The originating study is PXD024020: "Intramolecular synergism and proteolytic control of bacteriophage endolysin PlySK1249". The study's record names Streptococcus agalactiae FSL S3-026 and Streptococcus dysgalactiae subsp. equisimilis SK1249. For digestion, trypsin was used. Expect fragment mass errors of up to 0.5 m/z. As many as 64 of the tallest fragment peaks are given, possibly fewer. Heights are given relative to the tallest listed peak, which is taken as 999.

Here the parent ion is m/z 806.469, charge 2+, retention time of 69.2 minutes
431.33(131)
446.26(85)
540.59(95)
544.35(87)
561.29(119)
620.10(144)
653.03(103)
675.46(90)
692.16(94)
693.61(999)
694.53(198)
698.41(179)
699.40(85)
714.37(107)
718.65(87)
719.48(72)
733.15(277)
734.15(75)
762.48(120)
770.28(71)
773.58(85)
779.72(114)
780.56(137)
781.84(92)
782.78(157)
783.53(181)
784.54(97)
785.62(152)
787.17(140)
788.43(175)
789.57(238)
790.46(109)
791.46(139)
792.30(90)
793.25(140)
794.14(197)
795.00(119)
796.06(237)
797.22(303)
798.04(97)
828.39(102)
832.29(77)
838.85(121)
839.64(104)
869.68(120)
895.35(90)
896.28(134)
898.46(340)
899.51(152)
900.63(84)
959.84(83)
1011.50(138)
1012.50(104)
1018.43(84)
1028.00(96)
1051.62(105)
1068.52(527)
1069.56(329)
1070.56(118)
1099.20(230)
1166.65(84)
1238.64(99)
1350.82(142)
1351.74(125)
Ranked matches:
1. LIFGIGLSLHDAIDK | 90%
Formula: C75H122N18O21
Share of listed intensity explained: 46%
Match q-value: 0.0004
Source protein: Membrane protein (tmpC_2, A0A0H1U3E5)
Residues the ladder does not order: S8-L9, A12-I13, D14-K15
Interpreted peaks: 693.61: y13²⁺; 1068.52: y10; 898.46: y8; 1069.56: y10 iso1; 797.22: prec-H2O²⁺; 783.53: b8-H2O; 698.41: y6; 899.51: y8 iso1; 1350.82: b13; 1011.50: y9; 431.33: b4; 1351.74: b13 iso1; 561.29: y5; 714.37: b7; 1051.62: b10; 1012.50: y9 iso1; 1238.64: y12; 784.54: b8-H2O iso1; 544.35: b5; 699.40: y6 iso1; 446.26: y4; 1166.65: b11